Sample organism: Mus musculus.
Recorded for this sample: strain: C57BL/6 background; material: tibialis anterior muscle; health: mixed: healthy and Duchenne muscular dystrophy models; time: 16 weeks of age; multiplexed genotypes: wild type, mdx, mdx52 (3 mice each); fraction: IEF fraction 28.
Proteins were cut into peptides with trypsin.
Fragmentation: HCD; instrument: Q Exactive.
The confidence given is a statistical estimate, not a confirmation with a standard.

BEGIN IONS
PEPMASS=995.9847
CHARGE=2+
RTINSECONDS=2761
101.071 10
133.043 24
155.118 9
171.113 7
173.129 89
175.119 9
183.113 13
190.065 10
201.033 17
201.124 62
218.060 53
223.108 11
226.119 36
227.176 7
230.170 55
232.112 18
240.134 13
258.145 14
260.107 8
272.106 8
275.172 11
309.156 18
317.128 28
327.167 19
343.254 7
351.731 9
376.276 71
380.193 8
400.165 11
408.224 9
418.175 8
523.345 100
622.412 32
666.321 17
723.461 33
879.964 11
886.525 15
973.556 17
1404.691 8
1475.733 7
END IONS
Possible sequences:
1) TVGC[+57.0215]VAGDEESYTVFK[+229.1629] (confident)
Cleavages seen: 9 of 15
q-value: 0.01
Protein match: Creatine kinase M-type (Ckm, P07310)
Position in protein: 71-86
Species: Mus musculus
Observed mass: 1989.955 Da
Order not fixed by the main ion series: T1-V2, V5-E10
Assigned peaks: 376.276 is y1, 523.345 is y2, 622.412 is y3, 723.461 is y4, 886.525 is y5, 973.556 is y6, 201.124 is b2, 258.145 is b3, 418.175 is b4, 183.113 is b2-18, 240.134 is b3-18, 400.165 is b4-18, 173.129 is a2, 171.113 is VA internal, 190.065 is GC[+57.0215]-28 internal, 218.060 is GC[+57.0215] internal, 232.112 is C[+57.0215]V-28 internal, 260.107 is C[+57.0215]V internal, 317.128 is VGC[+57.0215] internal, 133.043 is C(cam) immonium, 230.170 is cleaved tag